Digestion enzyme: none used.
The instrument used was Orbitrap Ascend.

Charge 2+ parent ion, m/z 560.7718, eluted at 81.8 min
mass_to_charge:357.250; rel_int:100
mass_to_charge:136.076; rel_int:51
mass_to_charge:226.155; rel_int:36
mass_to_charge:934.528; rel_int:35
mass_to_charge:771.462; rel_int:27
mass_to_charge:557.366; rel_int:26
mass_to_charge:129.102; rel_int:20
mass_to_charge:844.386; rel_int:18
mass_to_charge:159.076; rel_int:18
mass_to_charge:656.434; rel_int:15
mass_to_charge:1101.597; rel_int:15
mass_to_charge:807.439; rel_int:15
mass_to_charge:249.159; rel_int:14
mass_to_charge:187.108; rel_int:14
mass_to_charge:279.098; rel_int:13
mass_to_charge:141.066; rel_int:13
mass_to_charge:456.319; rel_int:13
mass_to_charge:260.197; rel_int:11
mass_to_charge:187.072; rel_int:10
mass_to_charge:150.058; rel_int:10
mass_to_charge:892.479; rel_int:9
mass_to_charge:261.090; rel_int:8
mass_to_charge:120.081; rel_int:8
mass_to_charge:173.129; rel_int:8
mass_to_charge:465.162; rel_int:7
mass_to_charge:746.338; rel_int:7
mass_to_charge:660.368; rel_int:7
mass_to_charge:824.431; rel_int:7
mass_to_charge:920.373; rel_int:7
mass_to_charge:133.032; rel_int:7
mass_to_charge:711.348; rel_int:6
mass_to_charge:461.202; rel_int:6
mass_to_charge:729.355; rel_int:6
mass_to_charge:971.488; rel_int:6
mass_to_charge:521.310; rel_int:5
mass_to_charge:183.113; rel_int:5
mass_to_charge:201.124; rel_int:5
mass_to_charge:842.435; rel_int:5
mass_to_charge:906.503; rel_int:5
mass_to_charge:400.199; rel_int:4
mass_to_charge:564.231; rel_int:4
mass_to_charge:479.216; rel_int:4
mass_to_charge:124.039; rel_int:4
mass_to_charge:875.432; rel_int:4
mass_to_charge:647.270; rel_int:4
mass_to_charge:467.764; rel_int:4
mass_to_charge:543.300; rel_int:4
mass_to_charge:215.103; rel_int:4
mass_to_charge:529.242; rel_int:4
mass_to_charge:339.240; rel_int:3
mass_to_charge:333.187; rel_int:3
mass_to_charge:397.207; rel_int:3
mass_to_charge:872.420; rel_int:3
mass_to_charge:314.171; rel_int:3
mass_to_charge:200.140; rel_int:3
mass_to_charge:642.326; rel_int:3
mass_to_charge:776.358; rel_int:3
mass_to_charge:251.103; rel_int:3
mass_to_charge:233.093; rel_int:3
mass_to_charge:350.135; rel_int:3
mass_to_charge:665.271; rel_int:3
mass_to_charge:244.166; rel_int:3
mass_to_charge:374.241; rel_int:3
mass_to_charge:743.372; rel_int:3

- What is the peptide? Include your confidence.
  YVHELSLEM (confidence 0.99)

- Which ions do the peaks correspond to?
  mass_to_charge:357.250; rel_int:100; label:n/a
mass_to_charge:136.076; rel_int:51; label:Y immonium
mass_to_charge:226.155; rel_int:36; label:n/a
mass_to_charge:934.528; rel_int:35; label:n/a
mass_to_charge:771.462; rel_int:27; label:n/a
mass_to_charge:557.366; rel_int:26; label:n/a
mass_to_charge:129.102; rel_int:20; label:n/a
mass_to_charge:844.386; rel_int:18; label:n/a
mass_to_charge:159.076; rel_int:18; label:n/a
mass_to_charge:656.434; rel_int:15; label:n/a
mass_to_charge:1101.597; rel_int:15; label:n/a
mass_to_charge:807.439; rel_int:15; label:n/a
mass_to_charge:249.159; rel_int:14; label:n/a
mass_to_charge:187.108; rel_int:14; label:n/a
mass_to_charge:279.098; rel_int:13; label:y2
mass_to_charge:141.066; rel_int:13; label:n/a
mass_to_charge:456.319; rel_int:13; label:n/a
mass_to_charge:260.197; rel_int:11; label:n/a
mass_to_charge:187.072; rel_int:10; label:n/a
mass_to_charge:150.058; rel_int:10; label:y1
mass_to_charge:892.479; rel_int:9; label:n/a
mass_to_charge:261.090; rel_int:8; label:y2-H2O
mass_to_charge:120.081; rel_int:8; label:n/a
mass_to_charge:173.129; rel_int:8; label:n/a
mass_to_charge:465.162; rel_int:7; label:n/a
mass_to_charge:746.338; rel_int:7; label:n/a
mass_to_charge:660.368; rel_int:7; label:n/a
mass_to_charge:824.431; rel_int:7; label:b7-H2O
mass_to_charge:920.373; rel_int:7; label:n/a
mass_to_charge:133.032; rel_int:7; label:n/a
mass_to_charge:711.348; rel_int:6; label:b6-H2O
mass_to_charge:461.202; rel_int:6; label:y4-H2O
mass_to_charge:729.355; rel_int:6; label:b6
mass_to_charge:971.488; rel_int:6; label:b8
mass_to_charge:521.310; rel_int:5; label:n/a
mass_to_charge:183.113; rel_int:5; label:n/a
mass_to_charge:201.124; rel_int:5; label:n/a
mass_to_charge:842.435; rel_int:5; label:b7
mass_to_charge:906.503; rel_int:5; label:n/a
mass_to_charge:400.199; rel_int:4; label:b3
mass_to_charge:564.231; rel_int:4; label:n/a
mass_to_charge:479.216; rel_int:4; label:y4
mass_to_charge:124.039; rel_int:4; label:n/a
mass_to_charge:875.432; rel_int:4; label:n/a
mass_to_charge:647.270; rel_int:4; label:n/a
mass_to_charge:467.764; rel_int:4; label:n/a
mass_to_charge:543.300; rel_int:4; label:n/a
mass_to_charge:215.103; rel_int:4; label:n/a
mass_to_charge:529.242; rel_int:4; label:b4
mass_to_charge:339.240; rel_int:3; label:n/a
mass_to_charge:333.187; rel_int:3; label:n/a
mass_to_charge:397.207; rel_int:3; label:n/a
mass_to_charge:872.420; rel_int:3; label:n/a
mass_to_charge:314.171; rel_int:3; label:n/a
mass_to_charge:200.140; rel_int:3; label:n/a
mass_to_charge:642.326; rel_int:3; label:b5
mass_to_charge:776.358; rel_int:3; label:n/a
mass_to_charge:251.103; rel_int:3; label:n/a
mass_to_charge:233.093; rel_int:3; label:n/a
mass_to_charge:350.135; rel_int:3; label:n/a
mass_to_charge:665.271; rel_int:3; label:n/a
mass_to_charge:244.166; rel_int:3; label:n/a
mass_to_charge:374.241; rel_int:3; label:n/a
mass_to_charge:743.372; rel_int:3; label:n/a
Probably mixed in: GEYDVTVPKL, 2+, precursor 560.80. Ions: b2 187.072, y2 260.197, b3 350.135, y3 357.250, y4 456.319, b4 465.162, y5 557.366, b5 564.231, y6 656.434, y7 771.462, y8 934.528